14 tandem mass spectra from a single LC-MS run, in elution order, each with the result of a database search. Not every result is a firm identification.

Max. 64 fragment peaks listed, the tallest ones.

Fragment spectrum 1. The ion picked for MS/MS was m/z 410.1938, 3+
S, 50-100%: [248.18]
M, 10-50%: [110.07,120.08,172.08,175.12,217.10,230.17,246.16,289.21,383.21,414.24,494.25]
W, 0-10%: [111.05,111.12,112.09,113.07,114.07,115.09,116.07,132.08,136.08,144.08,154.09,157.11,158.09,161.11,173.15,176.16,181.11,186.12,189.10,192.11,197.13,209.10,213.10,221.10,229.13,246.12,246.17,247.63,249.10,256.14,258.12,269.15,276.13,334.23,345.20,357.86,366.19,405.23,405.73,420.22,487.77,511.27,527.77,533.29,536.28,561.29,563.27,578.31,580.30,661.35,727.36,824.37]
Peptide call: [+229.1629]-SSFS[+79.9663]QHAR
Est. probability: 65%
Alternative assignments: [+229.1629]-S[+79.9663]SFSQHAR (15%); [+229.1629]-SS[+79.9663]FSQHAR (15%)
Assignments under the best match: 110.07 Imm-H, 112.09 Imm-R-17, 120.08 Imm-F, 157.11 y1-18, 158.09 y1-17, 175.12 y1, 181.11 int HA-28, 192.11 y3(2+), 209.10 int HA, 229.13 y2-17, 230.17 cleaved tag, 246.16 y2, 247.63 y4-17(2+), 256.14 y4(2+), 289.21 a1, 366.19 y3-17, 383.21 y3, 494.25 y4-17, 511.27 y4, 533.29 b3-18, 580.30 y5-98, 727.36 y6-98

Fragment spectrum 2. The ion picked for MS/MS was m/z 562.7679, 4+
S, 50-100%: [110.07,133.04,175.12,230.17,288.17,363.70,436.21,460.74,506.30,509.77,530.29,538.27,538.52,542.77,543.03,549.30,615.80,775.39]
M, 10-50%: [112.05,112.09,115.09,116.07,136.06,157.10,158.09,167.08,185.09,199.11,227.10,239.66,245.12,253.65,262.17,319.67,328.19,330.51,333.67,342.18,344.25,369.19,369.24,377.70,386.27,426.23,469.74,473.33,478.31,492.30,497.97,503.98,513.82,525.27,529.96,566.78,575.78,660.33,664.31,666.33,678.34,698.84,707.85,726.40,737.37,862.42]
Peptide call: [+229.1629]-RHC[+57.0215]APS[+79.9663]PDRSPELSSSR
Est. probability: 98%
Alternative assignments: n/a
Assignments: 110.07 Imm-H, 112.09 Imm-R-17, 133.04 Imm-C(cam), 157.10 int SP-28, 158.09 y1-17, 167.08 int SP-18, 175.12 y1, 185.09 int SP, 199.11 int PE-28, 227.10 int PE, 230.17 cleaved tag, 245.12 y2-17, 253.65 b2-17(2+), 262.17 b2(2+), 333.67 b3-17(2+), 342.18 b3(2+), 369.19 b4-17(2+), 377.70 b4(2+), 386.27 b1, 426.23 b5(2+), 436.21 y4, 460.74 b6-98(2+), 506.30 b2-17, 509.77 y9(2+), 538.27 precursor-98(4+), 538.52 precursor-98(4+) isotope, 549.30 y5, 566.78 b8-98(2+), 615.80 y11(2+), 660.33 y6-18, 666.33 b3-17, 678.34 y6, 698.84 y13-98(2+), 737.37 b4-17, 775.39 y7, 862.42 y8

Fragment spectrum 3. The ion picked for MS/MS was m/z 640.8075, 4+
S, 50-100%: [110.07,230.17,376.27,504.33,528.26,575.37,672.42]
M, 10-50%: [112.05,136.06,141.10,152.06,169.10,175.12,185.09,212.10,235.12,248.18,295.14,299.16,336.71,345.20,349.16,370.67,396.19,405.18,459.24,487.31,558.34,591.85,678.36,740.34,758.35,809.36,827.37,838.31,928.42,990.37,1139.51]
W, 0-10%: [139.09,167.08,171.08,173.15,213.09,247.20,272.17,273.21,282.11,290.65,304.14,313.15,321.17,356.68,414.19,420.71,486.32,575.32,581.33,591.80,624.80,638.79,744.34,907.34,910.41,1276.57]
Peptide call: [+229.1629]-DNS[+79.9663]PDSTPNHPSQTTPAQK[+229.1629]
Est. probability: 99%
Alternative assignments: n/a
Assignments: 110.07 Imm-H, 141.10 int PA-28, 167.08 int PS-18, 169.10 int PA, 185.09 int PS, 212.10 int PN, 213.09 int PD, 230.17 cleaved tag, 235.12 int HP, 295.14 int TPN-18, 313.15 int TPN, 336.71 y4(2+), 345.20 b1, 349.16 int PNH, 376.27 y1, 459.24 b2, 486.32 y2-18, 487.31 y2-17, 504.33 y2, 528.26 b3-98, 558.34 y3-17, 575.37 y3, 638.79 b10-98(2+), 672.42 y4, 740.34 b5-98, 827.37 b6-98, 838.31 b5, 907.34 b6-18, 928.42 b7-98, 1139.51 b9-98, 1276.57 b10-98

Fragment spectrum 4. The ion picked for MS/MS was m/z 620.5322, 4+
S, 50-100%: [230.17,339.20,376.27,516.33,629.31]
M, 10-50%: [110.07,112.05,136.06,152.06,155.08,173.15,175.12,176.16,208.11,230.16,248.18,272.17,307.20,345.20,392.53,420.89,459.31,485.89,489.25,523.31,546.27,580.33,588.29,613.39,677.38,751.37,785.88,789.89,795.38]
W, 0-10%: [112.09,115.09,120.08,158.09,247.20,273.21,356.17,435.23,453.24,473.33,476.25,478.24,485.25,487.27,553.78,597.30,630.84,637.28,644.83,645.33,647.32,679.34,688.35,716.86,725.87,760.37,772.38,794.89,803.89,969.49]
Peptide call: [+229.1629]-DGSGTPS[+79.9663]RHSLSGSS[+79.9663]PGM[+15.9949]K[+229.1629]
Est. probability: 35%
Alternative assignments: [+229.1629]-DGSGT[+79.9663]PSRHSLSGSS[+79.9663]PGM[+15.9949]K[+229.1629] (25%); [+229.1629]-DGSGTPS[+79.9663]RHSLSGS[+79.9663]SPGM[+15.9949]K[+229.1629] (10%); [+229.1629]-DGSGTPS[+79.9663]RHS[+79.9663]LSGSSPGM[+15.9949]K[+229.1629] (5%)
Assignments under the best match: 110.07 Imm-H, 112.09 Imm-R-17, 230.17 cleaved tag, 307.20 y4-64(2+), 339.20 y4(2+), 345.20 b1, 376.27 y1, 459.31 y2-64, 485.25 b8-98(2+), 489.25 b3, 516.33 y3-64, 523.31 y2, 546.27 b4, 553.78 b9-98(2+), 580.33 y3, 597.30 b10-98(2+), 613.39 y4-64, 629.31 b5-18, 637.28 b10-18(2+), 647.32 b5, 677.38 y4, 725.87 b13-98(2+), 969.49 b8-98

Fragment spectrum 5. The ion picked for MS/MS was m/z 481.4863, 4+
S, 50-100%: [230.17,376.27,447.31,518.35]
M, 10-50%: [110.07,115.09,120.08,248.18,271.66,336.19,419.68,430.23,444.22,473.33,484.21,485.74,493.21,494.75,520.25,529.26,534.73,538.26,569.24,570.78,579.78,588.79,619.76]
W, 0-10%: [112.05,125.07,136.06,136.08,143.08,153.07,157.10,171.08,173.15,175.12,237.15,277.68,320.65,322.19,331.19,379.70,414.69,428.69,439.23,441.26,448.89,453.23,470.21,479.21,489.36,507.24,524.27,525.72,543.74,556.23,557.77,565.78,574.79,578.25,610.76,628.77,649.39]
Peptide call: [+229.1629]-SRS[+79.9663]ESETSTMAAK[+229.1629]
Est. probability: 60%
Alternative assignments: [+229.1629]-S[+79.9663]RSESETSTMAAK[+229.1629] (40%)
Assignments under the best match: 115.09 int AA-28, 143.08 int AA, 230.17 cleaved tag, 237.15 b2(2+), 271.66 b3-98(2+), 320.65 b3(2+), 336.19 b4-98(2+), 376.27 y1, 379.70 b5-98(2+), 419.68 b5-18(2+), 428.69 b5(2+), 444.22 b6-98(2+), 447.31 y2, 484.21 b6-18(2+), 493.21 b6(2+), 494.75 b7-98(2+), 518.35 y3, 534.73 b7-18(2+), 538.26 b8-98(2+), 543.74 b7(2+), 578.25 b8-18(2+), 588.79 b9-98(2+), 628.77 b9-18(2+), 649.39 y4

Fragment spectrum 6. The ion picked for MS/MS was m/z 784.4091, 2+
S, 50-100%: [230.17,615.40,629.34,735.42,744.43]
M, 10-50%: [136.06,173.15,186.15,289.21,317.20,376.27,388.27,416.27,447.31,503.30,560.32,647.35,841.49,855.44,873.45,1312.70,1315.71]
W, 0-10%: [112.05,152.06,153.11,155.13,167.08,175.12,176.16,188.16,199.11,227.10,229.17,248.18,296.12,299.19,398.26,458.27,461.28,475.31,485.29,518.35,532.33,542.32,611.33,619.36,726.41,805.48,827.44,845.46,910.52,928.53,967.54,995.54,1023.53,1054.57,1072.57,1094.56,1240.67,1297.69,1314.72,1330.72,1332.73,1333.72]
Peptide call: [+229.1629]-SVSGS[+79.9663]PEPAAK[+229.1629]
Est. probability: 99%
Alternative assignments: n/a
Assignments: 199.11 int PE-28, 227.10 int PE, 230.17 cleaved tag, 289.21 a1, 317.20 b1, 376.27 y1, 388.27 a2, 398.26 b2-18, 416.27 b2, 447.31 y2, 475.31 a3, 485.29 b3-18, 503.30 b3, 518.35 y3, 542.32 b4-18, 560.32 b4, 615.40 y4, 629.34 b5-98, 735.42 precursor-98(2+), 841.49 y6, 855.44 b7-98, 910.52 y7-98, 967.54 y8-98, 1023.53 b9-98, 1054.57 y9-98, 1094.56 b10-98

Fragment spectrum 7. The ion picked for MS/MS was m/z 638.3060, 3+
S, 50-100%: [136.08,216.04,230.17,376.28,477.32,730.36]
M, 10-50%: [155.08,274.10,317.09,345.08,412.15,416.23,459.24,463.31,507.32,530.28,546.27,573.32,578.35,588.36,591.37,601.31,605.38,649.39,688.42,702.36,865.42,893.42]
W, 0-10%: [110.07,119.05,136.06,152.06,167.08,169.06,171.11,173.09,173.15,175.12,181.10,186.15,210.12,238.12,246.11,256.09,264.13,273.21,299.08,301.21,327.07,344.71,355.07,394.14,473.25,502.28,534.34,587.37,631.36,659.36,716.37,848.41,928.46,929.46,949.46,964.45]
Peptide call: [+229.1629]-ADGGAEYATY[+79.9663]QTK[+229.1629]
Est. probability: 95%
Alternative assignments: n/a
Assignments: 136.08 Imm-Y, 155.08 int AT-18, 173.09 int AT, 216.04 Imm-Y(ph), 230.17 cleaved tag, 273.21 a1, 301.21 b1, 317.09 int TY[+79.9663]-28, 327.07 int TY[+79.9663]-18, 345.08 int TY[+79.9663], 376.28 y1, 416.23 b2, 473.25 b3, 477.32 y2, 502.28 a4, 530.28 b4, 573.32 a5, 587.37 y3-18, 588.36 y3-17, 601.31 b5, 605.38 y3, 702.36 a6, 730.36 b6, 848.41 y4, 865.42 a7, 893.42 b7, 949.46 y5, 964.45 b8

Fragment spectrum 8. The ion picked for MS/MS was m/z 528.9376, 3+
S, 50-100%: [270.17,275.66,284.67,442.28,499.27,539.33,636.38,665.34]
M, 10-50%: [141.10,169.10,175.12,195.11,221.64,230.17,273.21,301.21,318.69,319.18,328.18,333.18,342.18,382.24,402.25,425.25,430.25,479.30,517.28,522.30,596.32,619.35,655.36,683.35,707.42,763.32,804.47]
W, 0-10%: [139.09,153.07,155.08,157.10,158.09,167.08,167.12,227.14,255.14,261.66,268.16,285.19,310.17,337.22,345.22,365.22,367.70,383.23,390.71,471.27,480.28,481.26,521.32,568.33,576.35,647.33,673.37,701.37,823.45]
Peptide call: [+229.1629]-AES[+79.9663]PSPAPPPGLR
Est. probability: 80%
Alternative assignments: [+229.1629]-AESPS[+79.9663]PAPPPGLR (20%)
Assignments under the best match: 141.10 int PA-28, 155.08 int PG, 158.09 y1-17, 167.12 int PP-28, 169.10 int PA, 175.12 y1, 195.11 int PP, 221.64 y4(2+), 230.17 cleaved tag, 268.16 int PGL, 270.17 y5(2+), 273.21 a1, 301.21 b1, 318.69 y6(2+), 345.22 y3, 365.22 int PPGL, 402.25 a2, 425.25 y4-17, 430.25 b2, 442.28 y4, 499.27 b3-98, 522.30 y5-17, 539.33 y5, 596.32 b4-98, 619.35 y6-17, 636.38 y6, 683.35 b5-98, 707.42 y7, 763.32 b5-18, 804.47 y8

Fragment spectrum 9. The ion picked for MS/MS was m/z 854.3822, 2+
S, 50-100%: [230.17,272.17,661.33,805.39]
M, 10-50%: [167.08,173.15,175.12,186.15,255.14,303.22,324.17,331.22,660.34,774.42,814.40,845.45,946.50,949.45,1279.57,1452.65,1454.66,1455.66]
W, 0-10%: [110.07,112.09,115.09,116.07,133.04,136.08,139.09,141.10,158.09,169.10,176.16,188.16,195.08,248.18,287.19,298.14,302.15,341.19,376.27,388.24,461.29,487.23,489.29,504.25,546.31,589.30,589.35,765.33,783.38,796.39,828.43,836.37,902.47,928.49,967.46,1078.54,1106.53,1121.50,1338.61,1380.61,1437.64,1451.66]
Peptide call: [+229.1629]-TGTGDIATC[+57.0215]YS[+79.9663]PR
Est. probability: 99%
Alternative assignments: n/a
Assignments: 112.09 Imm-R-17, 133.04 Imm-C(cam), 136.08 Imm-Y, 158.09 y1-17, 175.12 y1, 230.17 cleaved tag, 255.14 y2-17, 272.17 y2, 303.22 a1, 331.22 b1, 341.19 y3-98, 388.24 b2, 461.29 a3, 489.29 b3, 504.25 y4-98, 546.31 b4, 661.33 b5, 765.33 y6-98, 774.42 b6, 805.39 precursor-98(2+), 836.37 y7-98, 845.45 b7, 928.49 b8-18, 946.50 b8, 949.45 y8-98, 1078.54 a9, 1106.53 b9, 1121.50 y10-98, 1279.57 y12-98, 1338.61 b11-98

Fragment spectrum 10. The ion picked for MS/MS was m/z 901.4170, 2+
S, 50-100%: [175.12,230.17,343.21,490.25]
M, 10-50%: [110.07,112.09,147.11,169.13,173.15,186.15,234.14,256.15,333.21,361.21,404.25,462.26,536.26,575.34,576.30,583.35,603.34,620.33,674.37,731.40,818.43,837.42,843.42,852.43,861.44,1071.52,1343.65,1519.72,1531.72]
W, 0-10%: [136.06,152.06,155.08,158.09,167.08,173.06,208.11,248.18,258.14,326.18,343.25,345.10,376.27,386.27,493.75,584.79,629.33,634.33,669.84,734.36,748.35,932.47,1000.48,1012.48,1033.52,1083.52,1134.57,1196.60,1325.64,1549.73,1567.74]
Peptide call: [+229.1629]-MELAGSNTTASS[+79.9663]PAR
Est. probability: 90%
Alternative assignments: [+229.1629]-MELAGSNTTAS[+79.9663]SPAR (5%)
Assignments under the best match: 112.09 Imm-R-17, 158.09 y1-17, 175.12 y1, 230.17 cleaved tag, 326.18 y3-17, 333.21 a1, 343.21 y3, 361.21 b1, 462.26 a2, 490.25 b2, 575.34 a3, 603.34 b3, 674.37 b4, 731.40 b5, 818.43 b6, 852.43 precursor-98(2+), 932.47 b7, 1033.52 b8, 1134.57 b9, 1343.65 y14-98

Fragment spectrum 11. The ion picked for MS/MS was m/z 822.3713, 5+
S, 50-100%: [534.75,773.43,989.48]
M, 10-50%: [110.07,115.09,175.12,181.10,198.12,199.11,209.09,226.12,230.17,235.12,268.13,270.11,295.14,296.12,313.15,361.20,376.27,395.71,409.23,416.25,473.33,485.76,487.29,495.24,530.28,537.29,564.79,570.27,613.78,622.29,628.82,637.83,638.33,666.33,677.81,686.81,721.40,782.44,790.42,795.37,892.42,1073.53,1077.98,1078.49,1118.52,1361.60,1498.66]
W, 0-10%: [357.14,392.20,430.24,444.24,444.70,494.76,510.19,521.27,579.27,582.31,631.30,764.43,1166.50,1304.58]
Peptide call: [+229.1629]-WAPHS[+79.9663]PTASQPQSPGDPTSLEEHGGEEPPEEQPHR
Est. probability: 99%
Alternative assignments: n/a
Assignments: 110.07 Imm-H, 175.12 y1, 181.10 int PT-18, 198.12 int QP-28, 199.11 int PT, 226.12 int QP, 230.17 cleaved tag, 235.12 int PH, 270.11 int PGD, 295.14 int SQP-18, 313.15 int SQP, 357.14 int SPGD, 361.20 b4(2+), 392.20 y3-17, 395.71 b5-98(2+), 409.23 y3, 416.25 b1, 444.24 b6-98(2+), 444.70 b5(2+), 487.29 b2, 494.76 b7-98(2+), 495.24 y8(2+), 530.28 b8-98(2+), 534.75 b7-18(2+), 537.29 y4, 570.27 b8-18(2+), 579.27 b8(2+), 613.78 b9-18(2+), 637.83 b10-98(2+), 638.33 b10-98(2+) isotope, 666.33 y5, 677.81 b10-18(2+), 686.81 b10(2+), 721.40 b4, 790.42 b5-98, 795.37 y6, 892.42 y7, 989.48 y8, 1077.98 y19(2+), 1078.49 y19(2+) isotope, 1118.52 y9, 1304.58 y11, 1361.60 y12, 1498.66 y13

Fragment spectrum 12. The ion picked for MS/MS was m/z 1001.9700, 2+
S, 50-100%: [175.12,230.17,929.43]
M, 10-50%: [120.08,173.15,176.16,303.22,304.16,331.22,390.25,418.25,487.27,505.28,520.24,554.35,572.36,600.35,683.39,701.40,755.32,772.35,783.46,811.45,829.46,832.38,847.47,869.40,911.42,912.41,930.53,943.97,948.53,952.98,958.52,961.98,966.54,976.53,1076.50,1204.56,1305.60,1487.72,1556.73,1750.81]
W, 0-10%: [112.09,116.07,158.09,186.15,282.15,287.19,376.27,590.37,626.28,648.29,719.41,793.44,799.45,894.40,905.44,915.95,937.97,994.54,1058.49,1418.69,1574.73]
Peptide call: [+229.1629]-TSS[+79.9663]LTQFPPSQSEER
Est. probability: 90%
Alternative assignments: [+229.1629]-TSSLT[+79.9663]QFPPSQSEER (5%)
Assignments under the best match: 112.09 Imm-R-17, 120.08 Imm-F, 158.09 y1-17, 175.12 y1, 230.17 cleaved tag, 282.15 int PPS, 303.22 a1, 304.16 y2, 331.22 b1, 390.25 a2, 418.25 b2, 487.27 b3-98, 520.24 y4, 600.35 b4-98, 626.28 int PPSQSE, 648.29 y5, 701.40 b5-98, 829.46 b6-98, 832.38 y7, 911.42 y8-18, 912.41 y8-17, 929.43 y8, 952.98 precursor-98(2+), 976.53 b7-98, 1058.49 y9-18, 1076.50 y9, 1204.56 y10, 1305.60 y11, 1418.69 y12, 1487.72 y13-98, 1574.73 y14-98

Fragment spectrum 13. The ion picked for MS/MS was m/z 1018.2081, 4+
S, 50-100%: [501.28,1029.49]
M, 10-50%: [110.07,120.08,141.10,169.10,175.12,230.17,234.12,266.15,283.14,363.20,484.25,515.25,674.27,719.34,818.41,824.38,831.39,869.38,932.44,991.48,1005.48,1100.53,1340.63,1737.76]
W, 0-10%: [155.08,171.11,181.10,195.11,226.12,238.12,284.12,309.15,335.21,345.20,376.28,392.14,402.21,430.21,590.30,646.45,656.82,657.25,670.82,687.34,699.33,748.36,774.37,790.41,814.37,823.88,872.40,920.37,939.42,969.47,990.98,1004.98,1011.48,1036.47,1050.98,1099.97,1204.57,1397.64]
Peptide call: [+229.1629]-DTGSEVPSGSGHGPC[+57.0215]T[+79.9663]PPPAPANFEDVAPTGSGEPGATR
Est. probability: 90%
Alternative assignments: n/a
Assignments: 110.07 Imm-H, 120.08 Imm-F, 141.10 int PA-28, 155.08 int GP, 169.10 int PA, 171.11 int VA, 175.12 y1, 195.11 int PP, 226.12 int PGA, 230.17 cleaved tag, 266.15 int PPA, 283.14 int PAN, 284.12 int GEP, 345.20 b1, 363.20 int PPPA, 392.14 int FED, 430.21 int PANF, 484.25 y5-17, 501.28 y5, 515.25 y11(2+), 590.30 b4, 670.82 b12(2+), 674.27 int PANFED, 687.34 y7, 699.33 b13(2+), 719.34 b5, 774.37 y8, 790.41 a6, 814.37 y9-17, 818.41 b6, 831.39 y9, 869.38 b16-98(2+), 932.44 y10, 1011.48 y11-18, 1029.49 y11, 1100.53 y12, 1340.63 b12, 1397.64 b13, 1737.76 b16-98

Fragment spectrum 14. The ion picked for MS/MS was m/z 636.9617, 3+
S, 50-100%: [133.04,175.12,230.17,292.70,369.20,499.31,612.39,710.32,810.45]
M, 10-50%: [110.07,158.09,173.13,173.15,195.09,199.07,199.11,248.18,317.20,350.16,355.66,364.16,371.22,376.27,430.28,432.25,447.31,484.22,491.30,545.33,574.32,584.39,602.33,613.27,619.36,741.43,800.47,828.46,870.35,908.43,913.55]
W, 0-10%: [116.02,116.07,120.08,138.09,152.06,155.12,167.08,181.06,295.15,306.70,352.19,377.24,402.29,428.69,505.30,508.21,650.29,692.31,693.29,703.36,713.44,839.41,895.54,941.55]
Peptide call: [+229.1629]-SLS[+79.9663]IESLC[+57.0215]PEDGHR
Est. probability: 99%
Alternative assignments: n/a
Assignments: 110.07 Imm-H, 133.04 Imm-C(cam), 158.09 y1-17, 175.12 y1, 195.09 int GH, 230.17 cleaved tag, 295.15 y2-17, 317.20 b1, 355.66 y6(2+), 369.20 y3, 402.29 a2, 430.28 b2, 484.22 y4, 499.31 b3-98, 612.39 b4-98, 613.27 y5, 692.31 y6-18, 693.29 y6-17, 710.32 y6, 741.43 b5-98, 828.46 b6-98, 839.41 b5, 870.35 y7, 908.43 b6-18, 941.55 b7-98

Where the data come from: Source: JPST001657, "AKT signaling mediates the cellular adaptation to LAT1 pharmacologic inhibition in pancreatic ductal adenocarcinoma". Taxonomy: Homo sapiens. Peptides were produced with trypsin as the protease. Note that the instrument was Q Exactive.